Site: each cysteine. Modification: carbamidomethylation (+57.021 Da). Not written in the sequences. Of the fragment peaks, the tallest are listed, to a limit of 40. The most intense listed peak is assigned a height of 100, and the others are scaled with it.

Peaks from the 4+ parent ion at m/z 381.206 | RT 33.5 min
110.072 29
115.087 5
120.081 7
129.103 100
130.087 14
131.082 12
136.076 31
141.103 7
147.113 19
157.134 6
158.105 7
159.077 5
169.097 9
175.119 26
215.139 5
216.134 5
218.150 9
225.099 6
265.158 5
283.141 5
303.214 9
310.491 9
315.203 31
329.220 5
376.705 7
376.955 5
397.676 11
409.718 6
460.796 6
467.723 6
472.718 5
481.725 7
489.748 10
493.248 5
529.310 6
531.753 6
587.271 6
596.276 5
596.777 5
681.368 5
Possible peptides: {"ESEKHSNPAVKPAK": 0.60}
Precursor neutral mass: 1520.795 Da
What each peak is: {"imm. H": 110.072, "y1-H2O": 129.103, "y1-NH3": 130.087, "y1": 147.113, "y3²⁺": 158.105, "y2": 218.150, "int. NPA": 283.141, "y3": 315.203, "precursor-H2O⁴⁺": 376.705, "precursor-NH3⁴⁺": 376.955, "b7-H2O²⁺": 397.676, "b9-H2O²⁺": 481.725, "b10-NH3²⁺": 531.753}

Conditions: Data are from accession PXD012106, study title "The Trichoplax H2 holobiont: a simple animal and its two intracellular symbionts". Sample organism: Trichoplax sp. H2. Experimental condition: material: whole animals. Proteins were proteolysed with trypsin. Fragmentation: HCD; instrument: Q Exactive.